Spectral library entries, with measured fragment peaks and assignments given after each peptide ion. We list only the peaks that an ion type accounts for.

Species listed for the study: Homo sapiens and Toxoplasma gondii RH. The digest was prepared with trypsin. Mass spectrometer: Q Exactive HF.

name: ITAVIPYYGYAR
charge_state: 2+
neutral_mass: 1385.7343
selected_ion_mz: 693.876
mz: [175.119,197.129,268.166,272.161,286.177,357.250,385.245,629.306,792.369,872.397,889.421,1002.505,1101.575,1172.614]
intensity: [13,18,55,24,20,38,37,35,39,58,1000,273,129,213]
ann: ["y1","b2-H2O","b3-H2O","internal-TAV","b3","a4","b4","y5","y6","y7-NH3","y7","y8","y9","y10"]
Est. probability: 0.99

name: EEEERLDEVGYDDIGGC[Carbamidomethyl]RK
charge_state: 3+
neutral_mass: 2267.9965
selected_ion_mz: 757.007
mz: [231.097,241.082,259.093,360.140,577.289,690.376,805.401,883.383,901.393,920.430,1002.437,1012.421,1030.436,1083.493,1129.507,1140.512,1168.516,1186.526]
intensity: [121,197,172,122,754,397,430,370,492,590,171,645,1000,341,308,649,378,921]
ann: ["a2","b2-H2O","b2","a3","y5","y6","y7","b7-H2O","b7","y8","a8","b8-H2O","b8","y9","b9","y10","b10-H2O","b10"]
Est. probability: 0.99